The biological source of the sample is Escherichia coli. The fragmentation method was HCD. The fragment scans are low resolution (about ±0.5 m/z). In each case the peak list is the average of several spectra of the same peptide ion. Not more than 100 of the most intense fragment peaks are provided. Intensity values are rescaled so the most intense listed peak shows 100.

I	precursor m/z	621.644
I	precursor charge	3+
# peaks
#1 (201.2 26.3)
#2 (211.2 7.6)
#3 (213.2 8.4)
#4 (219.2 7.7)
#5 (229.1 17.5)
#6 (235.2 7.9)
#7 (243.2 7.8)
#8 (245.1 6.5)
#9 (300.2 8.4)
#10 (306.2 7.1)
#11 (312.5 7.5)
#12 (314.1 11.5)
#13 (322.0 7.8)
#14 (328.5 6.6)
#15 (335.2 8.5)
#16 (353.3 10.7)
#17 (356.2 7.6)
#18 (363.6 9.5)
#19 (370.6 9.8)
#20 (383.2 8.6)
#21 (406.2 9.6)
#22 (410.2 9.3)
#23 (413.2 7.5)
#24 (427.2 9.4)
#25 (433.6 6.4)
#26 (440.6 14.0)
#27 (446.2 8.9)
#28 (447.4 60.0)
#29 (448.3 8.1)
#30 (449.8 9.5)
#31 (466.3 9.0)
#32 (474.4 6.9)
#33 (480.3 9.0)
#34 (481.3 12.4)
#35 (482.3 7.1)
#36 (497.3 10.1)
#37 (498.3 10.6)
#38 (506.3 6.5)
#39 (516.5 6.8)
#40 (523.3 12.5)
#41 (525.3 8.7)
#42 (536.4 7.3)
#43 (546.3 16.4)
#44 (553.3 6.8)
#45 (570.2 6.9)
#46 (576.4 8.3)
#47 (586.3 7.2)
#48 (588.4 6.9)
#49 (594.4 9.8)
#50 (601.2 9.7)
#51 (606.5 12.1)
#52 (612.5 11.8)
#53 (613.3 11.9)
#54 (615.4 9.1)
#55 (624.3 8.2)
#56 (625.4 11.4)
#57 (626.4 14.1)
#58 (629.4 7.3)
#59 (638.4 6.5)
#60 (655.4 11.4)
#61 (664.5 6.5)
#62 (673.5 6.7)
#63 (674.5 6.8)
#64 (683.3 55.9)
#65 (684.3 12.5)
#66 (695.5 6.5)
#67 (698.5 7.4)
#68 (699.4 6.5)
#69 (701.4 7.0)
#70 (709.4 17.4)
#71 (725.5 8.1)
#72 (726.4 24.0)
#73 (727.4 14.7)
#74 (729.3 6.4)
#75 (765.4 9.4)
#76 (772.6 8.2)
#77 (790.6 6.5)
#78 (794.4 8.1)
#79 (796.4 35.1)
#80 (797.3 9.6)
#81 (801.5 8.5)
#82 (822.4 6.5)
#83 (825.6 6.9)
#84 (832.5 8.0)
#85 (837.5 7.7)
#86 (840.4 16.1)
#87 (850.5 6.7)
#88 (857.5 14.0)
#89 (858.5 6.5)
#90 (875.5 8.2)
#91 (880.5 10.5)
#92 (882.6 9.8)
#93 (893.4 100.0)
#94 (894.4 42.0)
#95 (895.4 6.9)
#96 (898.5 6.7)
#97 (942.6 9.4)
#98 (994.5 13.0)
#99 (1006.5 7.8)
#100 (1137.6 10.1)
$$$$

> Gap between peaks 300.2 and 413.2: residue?
The observed gap, 113.0, agrees with the residue mass of leucine or isoleucine (L/I), 113.1.

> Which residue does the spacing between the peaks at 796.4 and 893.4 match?
The match is proline (P): gap 97.0, residue mass 97.1.

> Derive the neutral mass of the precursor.
1861.910 Da = 3 × (m/z − 1.00728).

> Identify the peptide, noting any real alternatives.
DLALNQAMIPLGSC[+57.0215]TMK [near certain, 98%]

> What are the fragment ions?
201.2 is a2 | 211.2 is b2-18 | 229.1 is b2 | 300.2 is b3 | 413.2 is b4 | 447.4 is y8^2+ | 525.3 is b10-18^2+ | 626.4 is y5 | 638.4 is b6-17 | 655.4 is b6 | 683.3 is y6 | 684.3 is y6 isotope | 709.4 is b7-17 | 726.4 is b7 | 727.4 is b7 isotope | 796.4 is y7 | 797.3 is y7 isotope | 857.5 is b8 | 858.5 is b8 isotope | 875.5 is y8-18 | 893.4 is y8 | 894.4 is y8 isotope | 1006.5 is y9 | 1137.6 is y10